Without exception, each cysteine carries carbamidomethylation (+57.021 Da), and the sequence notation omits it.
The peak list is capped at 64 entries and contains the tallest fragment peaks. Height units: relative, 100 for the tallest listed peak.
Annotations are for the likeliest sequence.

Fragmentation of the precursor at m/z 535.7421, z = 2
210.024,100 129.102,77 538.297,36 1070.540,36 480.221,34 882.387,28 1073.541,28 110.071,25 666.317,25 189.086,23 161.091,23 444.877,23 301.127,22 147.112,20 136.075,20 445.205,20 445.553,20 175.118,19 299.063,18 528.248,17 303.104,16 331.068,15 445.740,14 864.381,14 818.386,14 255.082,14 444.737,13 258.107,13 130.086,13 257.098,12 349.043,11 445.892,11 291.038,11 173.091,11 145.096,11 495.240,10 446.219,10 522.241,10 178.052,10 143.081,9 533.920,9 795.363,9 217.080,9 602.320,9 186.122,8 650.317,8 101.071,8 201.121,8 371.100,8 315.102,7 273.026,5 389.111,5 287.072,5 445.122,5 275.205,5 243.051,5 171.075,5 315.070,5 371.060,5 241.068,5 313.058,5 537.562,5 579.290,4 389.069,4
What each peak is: 175.118 = y1 +R, 480.221 = y4 +GTM(ox), 579.290 = y5 +V, 666.317 = y6 +S, 795.363 = y7 +E, 882.387 = y8 +S, 189.086 = b2 +TS, 602.320 = y6-CH4SO, 864.381 = y8-H2O, 171.075 = b2-H2O, 258.107 = b3-H2O, 161.091 = a2
Candidate: TSSESVGTM(ox)R
Est. probability: 0.99
Modifications: oxidation on M9 | Formula: C40H71N13O19S | Monoisotopic mass: 1069.4710 Da | Share of listed intensity explained: 21% | Bond coverage: 6 of 9 | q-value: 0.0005 | Protein match: Serine/threonine-protein kinase 3 (Stk3, Q9JI10) | Position in protein: 329-338 | Species: Mus musculus | Observed mass: 1069.470 Da

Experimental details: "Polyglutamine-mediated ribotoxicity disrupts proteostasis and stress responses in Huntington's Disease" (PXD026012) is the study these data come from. Organisms in this study: Homo sapiens and Mus musculus. The sample: method: HCD, Orbitrap MS/MS peak list (MaxQuant). The protease used was trypsin. The software merged each recognised isotope cluster into one peak at charge 1.